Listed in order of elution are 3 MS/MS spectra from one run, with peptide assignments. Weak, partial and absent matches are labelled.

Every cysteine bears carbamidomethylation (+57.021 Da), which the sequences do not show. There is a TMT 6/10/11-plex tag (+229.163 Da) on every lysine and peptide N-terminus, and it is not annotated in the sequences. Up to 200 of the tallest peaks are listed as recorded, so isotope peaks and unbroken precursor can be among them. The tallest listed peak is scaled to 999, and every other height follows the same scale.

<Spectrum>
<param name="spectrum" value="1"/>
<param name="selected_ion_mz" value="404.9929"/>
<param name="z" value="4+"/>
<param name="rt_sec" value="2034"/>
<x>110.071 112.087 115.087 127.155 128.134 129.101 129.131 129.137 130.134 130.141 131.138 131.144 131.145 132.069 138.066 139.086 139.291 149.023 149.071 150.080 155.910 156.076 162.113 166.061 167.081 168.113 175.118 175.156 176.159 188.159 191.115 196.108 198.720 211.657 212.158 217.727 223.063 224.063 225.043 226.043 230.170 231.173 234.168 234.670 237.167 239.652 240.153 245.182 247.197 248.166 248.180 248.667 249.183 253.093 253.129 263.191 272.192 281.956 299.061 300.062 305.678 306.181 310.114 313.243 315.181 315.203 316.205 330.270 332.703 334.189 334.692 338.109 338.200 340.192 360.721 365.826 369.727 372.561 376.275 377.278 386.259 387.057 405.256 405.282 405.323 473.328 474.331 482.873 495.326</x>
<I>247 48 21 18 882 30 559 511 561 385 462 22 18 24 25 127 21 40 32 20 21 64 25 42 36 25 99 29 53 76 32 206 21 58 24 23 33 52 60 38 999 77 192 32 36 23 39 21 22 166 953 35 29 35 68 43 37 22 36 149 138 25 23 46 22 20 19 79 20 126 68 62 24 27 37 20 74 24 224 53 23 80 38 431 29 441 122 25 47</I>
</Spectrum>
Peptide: no reliable match

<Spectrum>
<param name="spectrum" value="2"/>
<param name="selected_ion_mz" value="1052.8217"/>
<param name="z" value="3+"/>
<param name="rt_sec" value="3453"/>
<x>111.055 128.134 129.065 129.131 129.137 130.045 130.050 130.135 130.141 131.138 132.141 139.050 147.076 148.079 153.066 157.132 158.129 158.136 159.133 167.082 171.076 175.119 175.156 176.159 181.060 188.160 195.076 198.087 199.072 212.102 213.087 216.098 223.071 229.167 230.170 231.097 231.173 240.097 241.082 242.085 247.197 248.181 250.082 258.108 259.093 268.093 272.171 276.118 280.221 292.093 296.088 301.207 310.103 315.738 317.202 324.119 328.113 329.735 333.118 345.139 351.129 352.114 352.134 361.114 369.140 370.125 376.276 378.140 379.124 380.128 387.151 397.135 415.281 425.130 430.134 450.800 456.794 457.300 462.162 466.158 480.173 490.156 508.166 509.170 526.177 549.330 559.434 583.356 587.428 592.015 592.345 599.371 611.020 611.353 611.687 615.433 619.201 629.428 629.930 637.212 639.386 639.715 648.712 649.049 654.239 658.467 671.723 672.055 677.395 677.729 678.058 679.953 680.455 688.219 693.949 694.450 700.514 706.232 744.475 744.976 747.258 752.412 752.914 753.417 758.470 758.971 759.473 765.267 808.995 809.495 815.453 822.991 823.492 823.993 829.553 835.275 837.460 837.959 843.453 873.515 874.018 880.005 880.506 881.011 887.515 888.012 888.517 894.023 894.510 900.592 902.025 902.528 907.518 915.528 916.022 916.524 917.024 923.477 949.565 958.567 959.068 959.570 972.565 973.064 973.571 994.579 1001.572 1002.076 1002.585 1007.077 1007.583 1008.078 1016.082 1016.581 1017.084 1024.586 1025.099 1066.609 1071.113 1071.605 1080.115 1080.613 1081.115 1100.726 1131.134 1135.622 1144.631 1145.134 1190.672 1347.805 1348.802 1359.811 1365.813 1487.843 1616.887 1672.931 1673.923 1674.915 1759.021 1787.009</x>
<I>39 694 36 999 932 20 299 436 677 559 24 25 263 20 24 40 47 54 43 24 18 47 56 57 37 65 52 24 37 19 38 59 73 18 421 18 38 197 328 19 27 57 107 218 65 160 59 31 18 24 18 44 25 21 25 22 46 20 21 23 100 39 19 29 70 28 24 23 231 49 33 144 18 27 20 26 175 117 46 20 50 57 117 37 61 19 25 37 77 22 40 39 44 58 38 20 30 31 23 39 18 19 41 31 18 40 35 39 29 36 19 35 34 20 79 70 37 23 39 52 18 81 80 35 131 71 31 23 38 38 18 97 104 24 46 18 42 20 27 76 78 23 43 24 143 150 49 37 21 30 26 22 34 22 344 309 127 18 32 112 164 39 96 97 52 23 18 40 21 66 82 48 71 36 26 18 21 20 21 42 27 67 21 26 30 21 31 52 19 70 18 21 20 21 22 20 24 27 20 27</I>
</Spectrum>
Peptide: AKQET(+79.97)S(+79.97)EEM(+15.99)EQSGEASGKPNR (25%); alternatively AKQET(+79.97)SEEM(+15.99)EQS(+79.97)GEASGKPNR (20%); alternatively AKQETS(+79.97)EEM(+15.99)EQS(+79.97)GEASGKPNR (15%); alternatively other (40%)
Identified fragments (top candidate):
reporter ion 129.13
reporter ion 129.14
reporter ion 128.13
reporter ion 130.14
reporter ion 131.14
reporter ion 130.14
intact tag 230.17
y(6) 887.52
y(7) 958.57
y(6) iso1 888.52
y(1) 175.12
b(1) 301.21
b(2) 658.47
y(7) iso1 959.57
intact tag iso1 231.17
y(9) 1144.63
reporter ion iso1 132.14
b(2)^2 329.74

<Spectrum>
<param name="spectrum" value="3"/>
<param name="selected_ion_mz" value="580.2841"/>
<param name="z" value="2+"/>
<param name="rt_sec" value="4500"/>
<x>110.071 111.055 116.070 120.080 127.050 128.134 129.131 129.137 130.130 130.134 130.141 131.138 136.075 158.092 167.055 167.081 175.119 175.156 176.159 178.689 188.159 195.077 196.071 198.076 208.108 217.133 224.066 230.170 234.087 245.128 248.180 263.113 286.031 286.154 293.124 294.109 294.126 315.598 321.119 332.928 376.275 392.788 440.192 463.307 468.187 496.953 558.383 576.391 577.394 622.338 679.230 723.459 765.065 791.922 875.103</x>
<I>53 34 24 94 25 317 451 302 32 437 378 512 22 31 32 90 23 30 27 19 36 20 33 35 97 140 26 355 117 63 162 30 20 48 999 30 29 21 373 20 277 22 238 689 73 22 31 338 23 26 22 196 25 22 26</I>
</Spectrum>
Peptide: unassigned

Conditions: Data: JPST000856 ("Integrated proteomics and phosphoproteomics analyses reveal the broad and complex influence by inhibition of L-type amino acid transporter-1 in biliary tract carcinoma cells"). Species sampled: Homo sapiens. Recorded for this sample: strain: KKU-100; material: biliary tract cancer cells; extract: IMAC phosphopeptide enrichment. Digestion of the proteins employed trypsin. Instrument = Q Exactive.